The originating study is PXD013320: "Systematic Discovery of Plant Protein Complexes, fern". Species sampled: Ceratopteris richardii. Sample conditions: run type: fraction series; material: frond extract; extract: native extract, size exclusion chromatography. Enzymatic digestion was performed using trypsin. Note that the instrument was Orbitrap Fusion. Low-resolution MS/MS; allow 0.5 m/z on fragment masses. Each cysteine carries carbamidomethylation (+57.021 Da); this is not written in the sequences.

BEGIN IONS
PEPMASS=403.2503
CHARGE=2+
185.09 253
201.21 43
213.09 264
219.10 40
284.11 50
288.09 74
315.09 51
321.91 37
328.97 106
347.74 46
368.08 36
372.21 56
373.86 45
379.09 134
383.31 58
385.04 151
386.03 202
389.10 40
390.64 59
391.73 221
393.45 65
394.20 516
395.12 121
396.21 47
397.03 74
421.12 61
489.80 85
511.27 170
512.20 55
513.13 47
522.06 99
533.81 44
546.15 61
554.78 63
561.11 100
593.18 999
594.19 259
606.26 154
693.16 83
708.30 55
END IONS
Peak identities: 421.12 y3, 522.06 y4, 593.18 y5, 213.09 b2, 284.11 b3, 385.04 b4, 185.09 a2, 394.20 precursor-H2O^2+, 594.19 y5 M+1
Peptide call: VIATFVR
Probability correct: 0.70